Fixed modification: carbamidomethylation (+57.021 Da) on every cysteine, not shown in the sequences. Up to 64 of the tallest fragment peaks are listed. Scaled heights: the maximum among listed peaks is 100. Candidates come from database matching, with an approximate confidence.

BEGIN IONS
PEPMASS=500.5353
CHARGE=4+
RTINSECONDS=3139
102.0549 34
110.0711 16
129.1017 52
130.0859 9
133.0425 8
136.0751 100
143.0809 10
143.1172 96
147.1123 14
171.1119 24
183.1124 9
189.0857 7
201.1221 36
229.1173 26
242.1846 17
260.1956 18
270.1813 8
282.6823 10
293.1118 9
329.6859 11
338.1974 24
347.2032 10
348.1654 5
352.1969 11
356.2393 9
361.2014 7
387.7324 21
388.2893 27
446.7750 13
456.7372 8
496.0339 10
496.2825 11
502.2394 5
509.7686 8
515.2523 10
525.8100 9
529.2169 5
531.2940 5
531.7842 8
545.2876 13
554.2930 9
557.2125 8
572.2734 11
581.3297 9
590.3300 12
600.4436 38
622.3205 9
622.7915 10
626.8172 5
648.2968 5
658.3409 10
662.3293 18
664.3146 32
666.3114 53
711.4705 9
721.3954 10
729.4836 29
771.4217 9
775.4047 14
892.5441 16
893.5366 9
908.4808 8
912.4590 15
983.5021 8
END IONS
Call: EVHKQVVESAYEVIKLK [very strong, 99%]
Mods: none
Chemical formula: C91H151N23O27
Theoretical neutral mass: 1998.1150 Da
Mass error: -1.4 ppm
Explained intensity: 54%
Protein: L-lactate dehydrogenase A chain (LDHA, P00338)
Residues: 229-245
Taxon: Homo sapiens
Order taken from the database: E1-V2, H3-V6, S9-A10, V13-I14
Annotated peaks:
147.1123,y1
260.1956,y2
388.2893,y3
600.4436,y5
729.4836,y6
892.5441,y7
446.7750,y7(2+)
525.8100,y9(2+)
590.3300,y10(2+)
229.1173,b2
721.3954,b6
361.2014,b6(2+)
554.2930,b10(2+)
129.1017,y1-18
130.0859,y1-17
242.1846,y2-18
711.4705,y6-18
356.2393,y6-18(2+)
581.3297,y10-18(2+)
348.1654,b3-18
352.1969,b6-18(2+)
509.7686,b9-18(2+)
545.2876,b10-18(2+)
626.8172,b11-18(2+)
102.0549,a1
201.1221,a2
496.0339,precursor-18(4+)
496.2825,precursor-17(4+)
293.1118,internal-YE
110.0711,immonium H
136.0751,immonium Y

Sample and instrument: Species of origin: Homo sapiens. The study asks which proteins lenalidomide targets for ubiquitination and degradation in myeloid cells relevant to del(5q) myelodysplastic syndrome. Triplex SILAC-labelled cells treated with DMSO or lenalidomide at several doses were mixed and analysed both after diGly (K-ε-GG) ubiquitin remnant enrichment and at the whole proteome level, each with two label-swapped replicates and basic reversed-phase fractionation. Recorded for this sample: extract: whole proteome; method: triplex SILAC (light/medium/heavy), basic reversed-phase fractionation, Q Exactive; silac mix: light lenalidomide 1 uM, medium lenalidomide 10 uM, heavy DMSO; fraction: 20. Protease: trypsin. Fragmentation: HCD.